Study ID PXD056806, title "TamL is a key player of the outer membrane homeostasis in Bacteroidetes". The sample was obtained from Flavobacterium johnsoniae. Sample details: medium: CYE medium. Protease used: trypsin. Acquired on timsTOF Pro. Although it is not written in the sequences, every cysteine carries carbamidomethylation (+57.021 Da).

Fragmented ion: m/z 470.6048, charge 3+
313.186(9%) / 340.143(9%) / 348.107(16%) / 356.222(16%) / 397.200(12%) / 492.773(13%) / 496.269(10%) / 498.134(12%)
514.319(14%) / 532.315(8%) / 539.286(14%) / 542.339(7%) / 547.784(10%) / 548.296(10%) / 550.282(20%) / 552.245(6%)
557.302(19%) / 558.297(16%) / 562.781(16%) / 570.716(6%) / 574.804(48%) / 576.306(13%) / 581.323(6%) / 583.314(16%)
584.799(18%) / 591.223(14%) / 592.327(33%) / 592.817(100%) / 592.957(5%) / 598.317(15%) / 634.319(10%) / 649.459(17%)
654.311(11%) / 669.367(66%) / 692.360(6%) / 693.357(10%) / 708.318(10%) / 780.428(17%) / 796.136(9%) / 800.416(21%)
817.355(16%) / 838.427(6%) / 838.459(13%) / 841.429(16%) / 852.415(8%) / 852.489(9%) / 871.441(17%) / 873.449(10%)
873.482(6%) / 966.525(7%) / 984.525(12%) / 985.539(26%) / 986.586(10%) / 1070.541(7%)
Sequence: LIAQLAMHKQEK
Confidence: secure, 99%
Other contenders: none close
Modifications: none
Chemical formula: C62H108N18O17S
Intensity explained: 25%
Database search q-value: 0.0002
From protein: site-specific DNA-methyltransferase (adenine-specific) (Fjoh_4393, A5FBM8)
Protein positions: 206-217
Species: Flavobacterium johnsoniae
Measured neutral mass: 1408.793 Da
Order taken from the database: A3-Q4, K9-K12
Assignments: y4 532.315, y5 669.367, y6 800.416, y7 871.441, y8 984.525, y8^2 492.773, y10^2 592.327, y8-H2O 966.525, y9-H2O^2 547.784, y9-NH3^2 548.296, y10-H2O^2 583.314